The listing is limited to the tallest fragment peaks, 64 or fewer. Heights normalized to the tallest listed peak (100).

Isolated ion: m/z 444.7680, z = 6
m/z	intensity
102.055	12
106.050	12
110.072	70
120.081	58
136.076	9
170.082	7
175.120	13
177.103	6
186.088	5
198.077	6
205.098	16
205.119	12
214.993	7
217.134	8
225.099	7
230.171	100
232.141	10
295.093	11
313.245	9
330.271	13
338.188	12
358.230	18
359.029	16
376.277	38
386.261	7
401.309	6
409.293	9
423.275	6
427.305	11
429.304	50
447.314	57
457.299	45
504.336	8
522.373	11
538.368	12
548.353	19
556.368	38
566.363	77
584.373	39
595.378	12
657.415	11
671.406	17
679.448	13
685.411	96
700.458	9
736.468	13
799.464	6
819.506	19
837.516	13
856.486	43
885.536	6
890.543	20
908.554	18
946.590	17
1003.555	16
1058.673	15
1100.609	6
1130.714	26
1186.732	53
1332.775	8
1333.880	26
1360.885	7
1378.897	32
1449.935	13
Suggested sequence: K(+229.16)AHLGTALK(+229.16)ANPFGGASHAK(+229.16) - 0.98
Modified residues: a TMT 6/10/11-plex tag on K1, a TMT 6/10/11-plex tag on K9 and a TMT 6/10/11-plex tag on K20; Theoretical neutral mass: 2662.5640 Da; Matched intensity: 58%; Source protein: Small ribosomal subunit protein uS12 (RPS23, P62266); Neutral mass: 2662.564 Da
Fragment matches:
376.28	y1 +K(+229.16)
447.31	y2 +A
584.37	y3 +H
671.41	y4 +S
799.46	y6 +GA
856.49	y7 +G
1003.56	y8 +F
1100.61	y9 +P
429.30	b2 +K(+229.16)A
566.36	b3 +H
679.45	b4 +L
736.47	b5 +G
837.52	b6 +T
908.55	b7 +A
1378.90	b9 +LK(+229.16)
1449.94	b10 +A
548.35	b3-H2O
819.51	b6-H2O
890.54	b7-H2O
1360.89	b9-H2O
330.27	a1
401.31	a2
538.37	a3
177.10	int(FG-CO)
186.09	int(AN)
205.10	int(FG)
225.10	int(SH)
110.07	imm H
120.08	imm F
230.17	tag ion

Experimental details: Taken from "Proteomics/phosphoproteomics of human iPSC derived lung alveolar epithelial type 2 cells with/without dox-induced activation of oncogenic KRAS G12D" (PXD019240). Sample source (organism): Homo sapiens. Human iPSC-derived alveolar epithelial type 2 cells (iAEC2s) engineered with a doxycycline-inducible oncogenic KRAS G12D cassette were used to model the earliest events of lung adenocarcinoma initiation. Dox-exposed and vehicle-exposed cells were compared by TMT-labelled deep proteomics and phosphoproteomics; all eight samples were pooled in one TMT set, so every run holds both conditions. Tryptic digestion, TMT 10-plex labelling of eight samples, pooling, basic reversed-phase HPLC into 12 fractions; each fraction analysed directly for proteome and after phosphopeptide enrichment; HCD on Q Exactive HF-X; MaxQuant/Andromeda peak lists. The sample: strain: iPSC line with NKX2-1 GFP and SFTPC tdTomato reporters; material: iPSC-derived alveolar epithelial type 2 cells; genotype: doxycycline-inducible KRAS G12D in AAVS1; extract: whole proteome; tmt mix: doxycycline vs vehicle. Proteolytic enzyme: trypsin. Instrument used: Q Exactive HF-X. Fragment peaks have been charge-reduced to 1+ wherever their charge could be determined.